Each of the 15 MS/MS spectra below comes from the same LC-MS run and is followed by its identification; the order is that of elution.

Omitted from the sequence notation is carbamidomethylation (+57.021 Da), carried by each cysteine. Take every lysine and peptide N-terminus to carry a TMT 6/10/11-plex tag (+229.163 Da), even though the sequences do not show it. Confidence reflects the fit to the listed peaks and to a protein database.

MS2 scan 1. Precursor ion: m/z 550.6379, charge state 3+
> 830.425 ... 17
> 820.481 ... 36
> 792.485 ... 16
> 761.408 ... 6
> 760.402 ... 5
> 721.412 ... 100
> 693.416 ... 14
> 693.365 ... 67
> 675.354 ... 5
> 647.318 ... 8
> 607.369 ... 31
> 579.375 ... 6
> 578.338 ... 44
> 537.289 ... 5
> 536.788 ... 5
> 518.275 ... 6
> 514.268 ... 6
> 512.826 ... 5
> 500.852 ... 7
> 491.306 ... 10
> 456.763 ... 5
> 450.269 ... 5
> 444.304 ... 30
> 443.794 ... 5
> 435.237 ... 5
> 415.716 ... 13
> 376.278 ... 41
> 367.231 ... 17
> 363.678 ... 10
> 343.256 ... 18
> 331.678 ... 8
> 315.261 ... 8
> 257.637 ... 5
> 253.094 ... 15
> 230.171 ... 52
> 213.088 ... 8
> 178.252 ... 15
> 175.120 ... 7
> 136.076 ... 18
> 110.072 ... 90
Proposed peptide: ITYNVHDSDK [high, 99%]
Elemental formula: C67[13C]8H118N16[15N]2O23 | Precursor mass error: +5.6 ppm | Taxon: Desulfitobacterium hafniense | Neutral mass: 1648.892 Da
Interpreted peaks:
* 110.072 = imm H
* 136.076 = imm Y
* 230.171 = intact tag
* 253.094 = HD internal
* 315.261 = a1
* 343.256 = b1
* 376.278 = y1
* 415.716 = y5 2+
* 444.304 = b2
* 491.306 = y2
* 536.788 = b7 2+
* 537.289 = b7 2+ iso1
* 578.338 = y3
* 579.375 = a3
* 607.369 = b3
* 675.354 = y4-H2O
* 693.365 = y4
* 693.416 = a4
* 721.412 = b4
* 792.485 = a5
* 820.481 = b5
* 830.425 = y5

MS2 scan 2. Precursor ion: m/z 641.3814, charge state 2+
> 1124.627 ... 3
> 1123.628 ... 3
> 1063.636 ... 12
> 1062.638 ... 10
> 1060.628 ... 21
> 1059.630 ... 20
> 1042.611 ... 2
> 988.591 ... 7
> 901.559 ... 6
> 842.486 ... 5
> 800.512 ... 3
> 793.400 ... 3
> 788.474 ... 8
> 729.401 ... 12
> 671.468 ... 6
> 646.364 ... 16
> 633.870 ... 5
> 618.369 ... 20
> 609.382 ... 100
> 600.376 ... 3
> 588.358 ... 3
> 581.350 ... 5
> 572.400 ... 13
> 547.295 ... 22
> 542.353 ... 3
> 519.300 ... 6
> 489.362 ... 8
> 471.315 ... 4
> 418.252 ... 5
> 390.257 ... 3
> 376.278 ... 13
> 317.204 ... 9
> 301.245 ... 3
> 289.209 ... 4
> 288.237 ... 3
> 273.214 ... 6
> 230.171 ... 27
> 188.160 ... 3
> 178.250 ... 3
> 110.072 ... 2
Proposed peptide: STEVM[Oxidation]IK [high, 99%]
Elemental formula: C50[13C]8H102N10[15N]2O17S | Precursor mass error: +5.2 ppm | Taxon: Desulfitobacterium hafniense | Neutral mass: 1280.748 Da
Interpreted peaks:
* 230.171 = intact tag
* 289.209 = a1
* 317.204 = b1
* 376.278 = y1
* 390.257 = a2
* 418.252 = b2
* 489.362 = y2
* 519.300 = a3
* 547.295 = b3
* 572.400 = y3-CH4SO
* 609.382 = prec-CH4SO 2+
* 618.369 = a4
* 646.364 = b4
* 671.468 = y4-CH4SO
* 729.401 = b5-CH4SO
* 793.400 = b5
* 800.512 = y5-CH4SO
* 842.486 = b6-CH4SO
* 901.559 = y6-CH4SO

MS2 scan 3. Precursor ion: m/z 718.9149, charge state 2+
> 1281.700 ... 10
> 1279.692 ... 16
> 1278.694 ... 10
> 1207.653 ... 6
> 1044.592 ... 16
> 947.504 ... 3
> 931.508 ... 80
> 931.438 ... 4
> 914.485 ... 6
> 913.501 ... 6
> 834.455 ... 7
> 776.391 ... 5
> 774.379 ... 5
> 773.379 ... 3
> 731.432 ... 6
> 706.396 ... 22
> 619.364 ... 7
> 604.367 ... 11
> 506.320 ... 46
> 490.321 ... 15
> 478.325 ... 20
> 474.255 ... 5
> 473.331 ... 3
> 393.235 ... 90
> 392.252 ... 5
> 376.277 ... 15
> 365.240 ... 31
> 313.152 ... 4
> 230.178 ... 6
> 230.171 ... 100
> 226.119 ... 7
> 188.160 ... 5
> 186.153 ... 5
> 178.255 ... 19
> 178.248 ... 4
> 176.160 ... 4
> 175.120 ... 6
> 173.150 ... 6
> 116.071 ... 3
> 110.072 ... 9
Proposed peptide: YLPQSENK [high, 99%]
Elemental formula: C59[13C]8H107N13[15N]2O19 | Precursor mass error: +5.3 ppm | Taxon: Desulfitobacterium hafniense | Neutral mass: 1435.815 Da
Interpreted peaks:
* 226.119 = PQ internal
* 230.171 = intact tag
* 313.152 = PQS internal
* 365.240 = a1
* 376.277 = y1
* 393.235 = b1
* 478.325 = a2
* 490.321 = y2
* 506.320 = b2
* 619.364 = y3
* 706.396 = y4
* 731.432 = b4
* 834.455 = y5
* 913.501 = y6-H2O
* 914.485 = y6-NH3
* 931.508 = y6
* 947.504 = b6
* 1044.592 = y7

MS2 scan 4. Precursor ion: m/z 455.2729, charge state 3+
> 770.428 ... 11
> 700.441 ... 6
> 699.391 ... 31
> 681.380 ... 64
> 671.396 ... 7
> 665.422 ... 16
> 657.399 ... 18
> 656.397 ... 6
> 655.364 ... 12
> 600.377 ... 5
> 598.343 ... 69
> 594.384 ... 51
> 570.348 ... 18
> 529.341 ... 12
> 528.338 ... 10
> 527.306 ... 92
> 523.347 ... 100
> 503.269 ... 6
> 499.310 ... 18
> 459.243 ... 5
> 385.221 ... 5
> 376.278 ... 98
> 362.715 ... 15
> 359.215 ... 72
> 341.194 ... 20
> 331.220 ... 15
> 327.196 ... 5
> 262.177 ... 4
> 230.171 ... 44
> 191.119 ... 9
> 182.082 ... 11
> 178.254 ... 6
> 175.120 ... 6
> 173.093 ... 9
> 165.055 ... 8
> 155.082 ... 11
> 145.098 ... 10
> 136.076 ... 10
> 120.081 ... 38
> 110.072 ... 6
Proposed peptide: EPAATAAFK [high, 99%]
Elemental formula: C57[13C]8H104N12[15N]2O17 | Precursor mass error: +4.1 ppm | Taxon: Desulfitobacterium hafniense | Neutral mass: 1362.797 Da
Interpreted peaks:
* 120.081 = imm F
* 145.098 = AT-CO internal
* 155.082 = AT-H2O internal
* 173.093 = AT internal
* 230.171 = intact tag
* 262.177 = y2 2+
* 331.220 = a1
* 359.215 = b1
* 376.278 = y1
* 499.310 = a3
* 523.347 = y2
* 527.306 = b3
* 570.348 = a4
* 594.384 = y3
* 598.343 = b4
* 665.422 = y4
* 671.396 = a5
* 681.380 = b5-H2O
* 699.391 = b5
* 770.428 = b6

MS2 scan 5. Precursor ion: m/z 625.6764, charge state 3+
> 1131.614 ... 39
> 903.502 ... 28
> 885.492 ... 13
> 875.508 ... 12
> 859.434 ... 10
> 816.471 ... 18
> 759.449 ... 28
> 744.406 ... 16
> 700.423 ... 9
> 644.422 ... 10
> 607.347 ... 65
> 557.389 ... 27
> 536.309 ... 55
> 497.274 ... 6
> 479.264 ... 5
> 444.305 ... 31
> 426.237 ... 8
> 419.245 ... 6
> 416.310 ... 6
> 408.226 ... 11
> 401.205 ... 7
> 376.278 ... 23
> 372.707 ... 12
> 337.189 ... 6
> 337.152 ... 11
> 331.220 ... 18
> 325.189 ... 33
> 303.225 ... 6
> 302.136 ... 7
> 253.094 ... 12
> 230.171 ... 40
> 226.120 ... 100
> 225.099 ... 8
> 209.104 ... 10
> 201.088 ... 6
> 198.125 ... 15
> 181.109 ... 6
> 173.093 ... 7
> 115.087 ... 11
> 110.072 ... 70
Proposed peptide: TLLSDGSLDHACK [high, 99%]
Elemental formula: C74[13C]8H137N19[15N]2O26S | Precursor mass error: +5.3 ppm | Taxon: Desulfitobacterium hafniense | Neutral mass: 1874.007 Da
Interpreted peaks:
* 110.072 = imm H
* 181.109 = HA-CO internal
* 209.104 = HA internal
* 225.099 = DH-CO internal
* 230.171 = intact tag
* 253.094 = DH internal
* 303.225 = a1
* 331.220 = b1
* 372.707 = y4 2+
* 376.278 = y1
* 416.310 = a2
* 444.305 = b2
* 536.309 = y2
* 557.389 = b3
* 607.347 = y3
* 644.422 = b4
* 744.406 = y4
* 759.449 = b5
* 816.471 = b6
* 859.434 = y5
* 875.508 = a7
* 885.492 = b7-H2O
* 903.502 = b7
* 1131.614 = b9

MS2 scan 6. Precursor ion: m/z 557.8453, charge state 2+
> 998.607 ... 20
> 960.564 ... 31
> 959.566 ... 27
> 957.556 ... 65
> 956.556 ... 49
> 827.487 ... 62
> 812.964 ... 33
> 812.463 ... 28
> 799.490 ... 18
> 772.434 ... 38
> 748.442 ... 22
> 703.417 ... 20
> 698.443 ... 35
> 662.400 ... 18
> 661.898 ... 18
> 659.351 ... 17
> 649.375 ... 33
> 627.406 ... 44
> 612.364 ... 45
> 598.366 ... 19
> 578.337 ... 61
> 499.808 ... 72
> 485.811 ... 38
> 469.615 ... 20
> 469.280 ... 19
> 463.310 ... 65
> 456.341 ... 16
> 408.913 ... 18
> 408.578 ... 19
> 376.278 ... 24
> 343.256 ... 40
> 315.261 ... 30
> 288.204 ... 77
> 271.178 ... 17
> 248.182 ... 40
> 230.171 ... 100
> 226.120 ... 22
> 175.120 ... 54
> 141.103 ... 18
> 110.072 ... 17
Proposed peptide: ILGNAEIR [high, 99%]
Elemental formula: C46[13C]4H88N13[15N]O14 | Precursor mass error: +4.6 ppm | Taxon: Desulfitobacterium hafniense | Neutral mass: 1113.676 Da
Interpreted peaks:
* 175.120 = y1
* 230.171 = intact tag
* 271.178 = y2-NH3
* 288.204 = y2
* 315.261 = a1
* 343.256 = b1
* 456.341 = b2
* 627.406 = b4
* 659.351 = y6
* 698.443 = b5
* 772.434 = y7
* 799.490 = a6
* 827.487 = b6

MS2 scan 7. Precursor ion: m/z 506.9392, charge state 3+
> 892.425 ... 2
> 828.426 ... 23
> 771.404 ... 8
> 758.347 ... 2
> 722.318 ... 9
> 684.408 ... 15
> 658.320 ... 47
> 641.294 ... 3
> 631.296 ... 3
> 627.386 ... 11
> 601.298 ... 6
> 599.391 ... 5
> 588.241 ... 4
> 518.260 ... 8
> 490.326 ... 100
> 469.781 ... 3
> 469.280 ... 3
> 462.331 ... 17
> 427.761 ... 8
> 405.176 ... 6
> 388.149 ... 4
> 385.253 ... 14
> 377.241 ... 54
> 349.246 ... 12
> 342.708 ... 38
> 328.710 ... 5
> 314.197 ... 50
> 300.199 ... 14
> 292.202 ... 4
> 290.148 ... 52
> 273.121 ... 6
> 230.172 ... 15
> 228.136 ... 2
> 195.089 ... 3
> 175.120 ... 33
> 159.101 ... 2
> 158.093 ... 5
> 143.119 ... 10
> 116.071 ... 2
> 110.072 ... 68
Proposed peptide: FIHGIGM[Oxidation]LDDR [high, 99%]
Elemental formula: C64[13C]4H108N17[15N]O19S | Precursor mass error: +6.2 ppm | Taxon: Desulfitobacterium hafniense | Neutral mass: 1517.796 Da
Interpreted peaks:
* 110.072 = imm H
* 158.093 = y1-NH3
* 175.120 = y1
* 195.089 = HG internal
* 228.136 = GIG internal
* 230.172 = intact tag
* 273.121 = y2-NH3
* 290.148 = y2
* 314.197 = b3 2+
* 342.708 = b4 2+
* 349.246 = a1
* 377.241 = b1
* 388.149 = y3-NH3
* 405.176 = y3
* 427.761 = b6 2+
* 462.331 = a2
* 490.326 = b2
* 518.260 = y4
* 599.391 = a3
* 601.298 = y5-CH4SO
* 627.386 = b3
* 658.320 = y6-CH4SO
* 684.408 = b4
* 722.318 = y6
* 771.404 = y7-CH4SO
* 828.426 = y8-CH4SO
* 892.425 = y8

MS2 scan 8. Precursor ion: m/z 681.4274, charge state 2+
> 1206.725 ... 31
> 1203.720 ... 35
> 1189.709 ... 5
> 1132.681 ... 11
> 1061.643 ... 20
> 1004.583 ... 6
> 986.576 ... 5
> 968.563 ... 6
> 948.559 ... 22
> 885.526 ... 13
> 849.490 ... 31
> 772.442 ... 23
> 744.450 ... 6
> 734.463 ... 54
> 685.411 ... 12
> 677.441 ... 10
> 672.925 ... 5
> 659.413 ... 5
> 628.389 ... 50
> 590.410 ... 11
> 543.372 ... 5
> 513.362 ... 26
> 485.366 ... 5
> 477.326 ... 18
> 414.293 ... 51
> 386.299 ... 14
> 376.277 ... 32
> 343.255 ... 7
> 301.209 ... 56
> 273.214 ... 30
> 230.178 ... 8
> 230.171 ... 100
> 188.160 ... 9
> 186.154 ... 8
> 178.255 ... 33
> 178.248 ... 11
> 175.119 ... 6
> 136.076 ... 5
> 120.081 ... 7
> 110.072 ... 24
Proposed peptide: ALVDGSLTK [high, 99%]
Elemental formula: C55[13C]8H110N12[15N]2O18 | Precursor mass error: +5.2 ppm | Taxon: Desulfitobacterium hafniense | Neutral mass: 1360.840 Da
Interpreted peaks:
* 230.171 = intact tag
* 273.214 = a1
* 301.209 = b1
* 376.277 = y1
* 386.299 = a2
* 414.293 = b2
* 477.326 = y2
* 485.366 = a3
* 513.362 = b3
* 590.410 = y3
* 628.389 = b4
* 677.441 = y4
* 685.411 = b5
* 734.463 = y5
* 744.450 = a6
* 772.442 = b6
* 849.490 = y6
* 885.526 = b7
* 948.559 = y7
* 968.563 = b8-H2O
* 986.576 = b8
* 1061.643 = y8

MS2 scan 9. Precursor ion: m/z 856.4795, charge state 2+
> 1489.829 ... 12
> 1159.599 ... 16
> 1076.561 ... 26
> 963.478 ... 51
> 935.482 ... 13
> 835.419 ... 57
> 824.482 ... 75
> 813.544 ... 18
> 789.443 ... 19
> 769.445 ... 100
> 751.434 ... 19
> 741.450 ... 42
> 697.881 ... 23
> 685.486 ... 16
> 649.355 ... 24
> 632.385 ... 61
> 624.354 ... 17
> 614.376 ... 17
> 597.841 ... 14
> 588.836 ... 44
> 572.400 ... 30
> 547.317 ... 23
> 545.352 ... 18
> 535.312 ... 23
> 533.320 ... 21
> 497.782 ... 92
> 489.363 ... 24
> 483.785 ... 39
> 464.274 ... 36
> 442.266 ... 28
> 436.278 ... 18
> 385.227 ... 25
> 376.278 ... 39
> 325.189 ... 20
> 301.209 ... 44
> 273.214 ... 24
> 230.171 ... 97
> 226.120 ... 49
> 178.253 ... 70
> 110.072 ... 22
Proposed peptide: AYANADQLM[Oxidation]LK [high, 99%]
Elemental formula: C70[13C]8H128N16[15N]2O22S | Precursor mass error: +3.7 ppm | Taxon: Desulfitobacterium hafniense | Neutral mass: 1710.944 Da
Interpreted peaks:
* 230.171 = intact tag
* 273.214 = a1
* 301.209 = b1
* 376.278 = y1
* 436.278 = a2
* 464.274 = b2
* 489.363 = y2
* 535.312 = b3
* 572.400 = y3-CH4SO
* 649.355 = b4
* 685.486 = y4-CH4SO
* 813.544 = y5-CH4SO
* 824.482 = prec-CH4SO 2+
* 835.419 = b6
* 935.482 = a7
* 963.478 = b7
* 1076.561 = b8
* 1159.599 = b9-CH4SO

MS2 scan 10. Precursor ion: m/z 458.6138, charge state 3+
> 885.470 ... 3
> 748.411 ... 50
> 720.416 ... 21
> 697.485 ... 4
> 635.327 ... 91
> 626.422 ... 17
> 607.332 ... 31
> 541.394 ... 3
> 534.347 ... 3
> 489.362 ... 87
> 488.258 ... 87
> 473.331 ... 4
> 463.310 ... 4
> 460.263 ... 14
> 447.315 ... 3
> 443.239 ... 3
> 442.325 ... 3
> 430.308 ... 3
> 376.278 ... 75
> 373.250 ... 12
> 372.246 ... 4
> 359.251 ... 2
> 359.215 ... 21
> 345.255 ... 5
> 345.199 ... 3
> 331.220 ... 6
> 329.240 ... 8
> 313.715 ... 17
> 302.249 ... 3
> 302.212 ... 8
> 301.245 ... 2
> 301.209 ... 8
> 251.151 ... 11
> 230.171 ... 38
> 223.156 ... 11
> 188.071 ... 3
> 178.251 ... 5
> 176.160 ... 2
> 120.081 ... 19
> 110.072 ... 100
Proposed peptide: EEFLHLK [high, 99%]
Elemental formula: C59[13C]8H106N12[15N]2O16 | Precursor mass error: +5.5 ppm | Taxon: Desulfitobacterium hafniense | Neutral mass: 1372.820 Da
Interpreted peaks:
* 110.072 = imm H
* 120.081 = imm F
* 223.156 = LH-CO internal
* 230.171 = intact tag
* 251.151 = LH internal
* 313.715 = y3 2+
* 331.220 = a1
* 359.215 = b1
* 359.251 = y1-NH3
* 376.278 = y1
* 443.239 = b5 2+
* 460.263 = a2
* 488.258 = b2
* 489.362 = y2
* 607.332 = a3
* 626.422 = y3
* 635.327 = b3
* 720.416 = a4
* 748.411 = b4
* 885.470 = b5

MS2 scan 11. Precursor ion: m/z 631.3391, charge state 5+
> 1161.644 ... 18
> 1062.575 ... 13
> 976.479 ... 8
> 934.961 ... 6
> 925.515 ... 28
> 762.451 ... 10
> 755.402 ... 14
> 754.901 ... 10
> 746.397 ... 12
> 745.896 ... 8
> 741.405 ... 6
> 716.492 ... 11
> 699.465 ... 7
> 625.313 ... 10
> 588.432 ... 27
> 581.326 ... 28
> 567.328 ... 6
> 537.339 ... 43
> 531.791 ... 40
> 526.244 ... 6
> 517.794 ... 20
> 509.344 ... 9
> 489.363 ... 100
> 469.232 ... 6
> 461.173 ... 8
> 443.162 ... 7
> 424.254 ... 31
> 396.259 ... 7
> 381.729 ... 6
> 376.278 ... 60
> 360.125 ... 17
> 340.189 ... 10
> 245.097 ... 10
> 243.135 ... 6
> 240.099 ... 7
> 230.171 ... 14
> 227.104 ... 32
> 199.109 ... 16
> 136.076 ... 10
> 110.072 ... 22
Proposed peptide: GHIPGAYHVPSYPM[Oxidation]DTPELEQVLK [fairly high, 90%]
Elemental formula: C138[13C]8H224N32[15N]2O41S | Precursor mass error: +5.5 ppm | Taxon: Desulfitobacterium hafniense | Neutral mass: 3151.659 Da
Interpreted peaks:
* 110.072 = imm H
* 136.076 = imm Y
* 199.109 = TP internal
* 227.104 = PE internal
* 230.171 = intact tag
* 243.135 = EL internal
* 245.097 = PM[Oxidation] internal
* 340.189 = PEL internal
* 360.125 = PM[Oxidation]D internal
* 376.278 = y1
* 381.729 = b6 2+
* 396.259 = a2
* 424.254 = b2
* 461.173 = PM[Oxidation]DT internal
* 469.232 = PELE internal
* 489.363 = y2
* 509.344 = a3
* 526.244 = PGAYH internal
* 531.791 = b8 2+
* 537.339 = b3
* 581.326 = b9 2+
* 588.432 = y3
* 625.313 = PGAYHV internal
* 699.465 = y4-NH3
* 716.492 = y4
* 745.896 = b12-H2O 2+
* 746.397 = b12-H2O 2+ iso1
* 754.901 = b12 2+
* 755.402 = b12 2+ iso1
* 762.451 = b6
* 925.515 = b7
* 1062.575 = b8
* 1161.644 = b9

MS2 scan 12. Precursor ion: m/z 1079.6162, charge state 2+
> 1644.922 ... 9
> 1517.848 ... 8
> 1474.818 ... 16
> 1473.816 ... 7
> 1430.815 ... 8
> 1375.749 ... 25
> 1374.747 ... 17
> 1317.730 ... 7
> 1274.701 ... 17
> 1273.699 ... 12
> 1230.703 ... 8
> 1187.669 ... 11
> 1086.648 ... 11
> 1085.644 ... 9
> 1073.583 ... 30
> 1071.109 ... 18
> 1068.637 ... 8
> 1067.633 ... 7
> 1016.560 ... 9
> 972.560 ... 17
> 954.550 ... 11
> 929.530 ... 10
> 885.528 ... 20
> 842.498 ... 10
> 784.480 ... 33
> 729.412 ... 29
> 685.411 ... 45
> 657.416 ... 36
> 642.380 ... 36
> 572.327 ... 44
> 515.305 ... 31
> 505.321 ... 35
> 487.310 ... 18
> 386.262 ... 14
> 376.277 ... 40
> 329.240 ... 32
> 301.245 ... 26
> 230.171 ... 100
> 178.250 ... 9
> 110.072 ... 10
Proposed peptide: VGEGIVTSIGSSLSHEK [high, 99%]
Elemental formula: C88[13C]8H162N22[15N]2O31 | Precursor mass error: +6.1 ppm | Taxon: Desulfitobacterium hafniense | Neutral mass: 2157.218 Da
Interpreted peaks:
* 110.072 = imm H
* 230.171 = intact tag
* 301.245 = a1
* 329.240 = b1
* 376.277 = y1
* 386.262 = b2
* 487.310 = a3
* 505.321 = y2
* 515.305 = b3
* 572.327 = b4
* 642.380 = y3
* 657.416 = a5
* 685.411 = b5
* 729.412 = y4
* 784.480 = b6
* 842.498 = y5
* 885.528 = b7
* 929.530 = y6
* 954.550 = b8-H2O
* 972.560 = b8
* 1016.560 = y7
* 1067.633 = b9-H2O
* 1068.637 = b9-H2O iso1
* 1071.109 = prec-NH3 2+
* 1073.583 = y8
* 1085.644 = b9
* 1086.648 = b9 iso1
* 1273.699 = y10
* 1274.701 = y10 iso1
* 1374.747 = y11
* 1375.749 = y11 iso1
* 1473.816 = y12

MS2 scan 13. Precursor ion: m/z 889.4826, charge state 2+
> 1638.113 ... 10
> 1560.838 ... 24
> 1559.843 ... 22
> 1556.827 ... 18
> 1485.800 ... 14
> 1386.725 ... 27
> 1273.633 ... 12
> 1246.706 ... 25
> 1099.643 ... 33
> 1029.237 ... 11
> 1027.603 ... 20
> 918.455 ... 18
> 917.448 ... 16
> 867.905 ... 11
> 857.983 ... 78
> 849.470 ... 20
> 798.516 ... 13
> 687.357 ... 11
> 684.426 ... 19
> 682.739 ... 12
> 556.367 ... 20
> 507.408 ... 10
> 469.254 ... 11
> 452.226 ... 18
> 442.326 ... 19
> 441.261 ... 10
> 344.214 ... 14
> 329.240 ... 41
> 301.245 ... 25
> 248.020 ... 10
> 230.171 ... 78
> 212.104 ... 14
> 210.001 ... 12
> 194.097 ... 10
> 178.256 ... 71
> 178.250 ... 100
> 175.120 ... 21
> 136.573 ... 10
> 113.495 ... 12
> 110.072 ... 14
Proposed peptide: VLNQLTEAFPNM[Oxidation]R [high, 99%]
Elemental formula: C75[13C]4H129N20[15N]O23S | Precursor mass error: +6.2 ppm | Taxon: Desulfitobacterium hafniense | Neutral mass: 1776.951 Da
Interpreted peaks:
* 175.120 = y1
* 230.171 = intact tag
* 301.245 = a1
* 329.240 = b1
* 442.326 = b2
* 469.254 = y4-CH4SO
* 556.367 = b3
* 684.426 = b4
* 687.357 = y6-CH4SO
* 917.448 = y8-CH4SO
* 918.455 = y8-CH4SO iso1
* 1027.603 = b7

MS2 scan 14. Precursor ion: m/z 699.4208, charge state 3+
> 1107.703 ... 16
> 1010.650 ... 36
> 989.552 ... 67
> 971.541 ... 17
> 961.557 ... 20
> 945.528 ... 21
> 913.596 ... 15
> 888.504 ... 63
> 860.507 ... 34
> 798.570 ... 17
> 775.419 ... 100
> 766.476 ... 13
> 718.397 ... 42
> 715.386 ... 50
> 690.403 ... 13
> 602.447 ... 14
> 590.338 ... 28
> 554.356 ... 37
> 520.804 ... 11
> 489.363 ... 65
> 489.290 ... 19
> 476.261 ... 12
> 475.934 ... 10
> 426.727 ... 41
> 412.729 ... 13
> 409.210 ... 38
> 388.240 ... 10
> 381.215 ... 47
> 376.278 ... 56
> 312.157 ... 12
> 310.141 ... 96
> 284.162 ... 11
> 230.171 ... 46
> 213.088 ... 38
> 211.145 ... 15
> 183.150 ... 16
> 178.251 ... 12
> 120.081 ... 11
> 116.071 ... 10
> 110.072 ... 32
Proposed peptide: TGTTQGLTPPDVPLLK [high, 99%]
Elemental formula: C89[13C]8H164N20[15N]2O28 | Precursor mass error: +5.3 ppm | Taxon: Desulfitobacterium hafniense | Neutral mass: 2095.241 Da
Interpreted peaks:
* 183.150 = PL-CO internal
* 211.145 = PL internal
* 213.088 = PD internal
* 230.171 = intact tag
* 310.141 = PPD internal
* 312.157 = PDV internal
* 376.278 = y1
* 388.240 = b2
* 409.210 = PPDV internal
* 489.290 = b3
* 489.363 = y2
* 554.356 = y8 2+
* 590.338 = b4
* 602.447 = y3
* 690.403 = a5
* 718.397 = b5
* 775.419 = b6
* 798.570 = y5
* 860.507 = a7
* 888.504 = b7
* 913.596 = y6
* 961.557 = a8
* 971.541 = b8-H2O
* 989.552 = b8
* 1010.650 = y7
* 1107.703 = y8

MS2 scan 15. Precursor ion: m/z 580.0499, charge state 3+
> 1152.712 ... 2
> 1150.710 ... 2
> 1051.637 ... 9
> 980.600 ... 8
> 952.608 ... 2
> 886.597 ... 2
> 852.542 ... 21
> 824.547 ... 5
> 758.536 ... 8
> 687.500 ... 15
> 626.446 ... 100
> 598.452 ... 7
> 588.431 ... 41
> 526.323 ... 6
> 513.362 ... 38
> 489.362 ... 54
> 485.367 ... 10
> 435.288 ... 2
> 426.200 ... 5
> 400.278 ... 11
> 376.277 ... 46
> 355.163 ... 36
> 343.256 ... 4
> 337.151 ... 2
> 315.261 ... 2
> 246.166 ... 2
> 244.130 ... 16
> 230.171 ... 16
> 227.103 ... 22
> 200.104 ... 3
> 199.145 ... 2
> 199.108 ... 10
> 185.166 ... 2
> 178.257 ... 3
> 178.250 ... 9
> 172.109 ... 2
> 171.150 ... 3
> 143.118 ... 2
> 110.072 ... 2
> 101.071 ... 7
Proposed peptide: LGILPEQAVVIK [high, 99%]
Elemental formula: C76[13C]8H146N16[15N]2O20 | Precursor mass error: +6.3 ppm | Taxon: Desulfitobacterium hafniense | Neutral mass: 1737.128 Da
Interpreted peaks:
* 101.071 = imm Q
* 171.150 = VV-CO internal
* 172.109 = QA-CO internal
* 199.108 = PE-CO internal
* 199.145 = VV internal
* 200.104 = QA internal
* 227.103 = PE internal
* 230.171 = intact tag
* 315.261 = a1
* 337.151 = PEQ-H2O internal
* 343.256 = b1
* 355.163 = PEQ internal
* 376.277 = y1
* 400.278 = b2
* 426.200 = PEQA internal
* 435.288 = y6-NH3 2+
* 485.367 = a3
* 489.362 = y2
* 513.362 = b3
* 588.431 = y3
* 598.452 = a4
* 626.446 = b4
* 687.500 = y4
* 758.536 = y5
* 824.547 = a6
* 852.542 = b6
* 886.597 = y6
* 952.608 = a7
* 980.600 = b7
* 1051.637 = b8
* 1150.710 = b9

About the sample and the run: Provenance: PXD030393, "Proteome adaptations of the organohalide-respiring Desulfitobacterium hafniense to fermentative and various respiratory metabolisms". The biological material was derived from Desulfitobacterium hafniense DCB-2. Experimental condition: strain: DCB-2; material: cells; extract: OFF-Gel peptide fraction; fraction: 05. Protease used: trypsin. MS instrument: Orbitrap Fusion Lumos | fragmentation: HCD.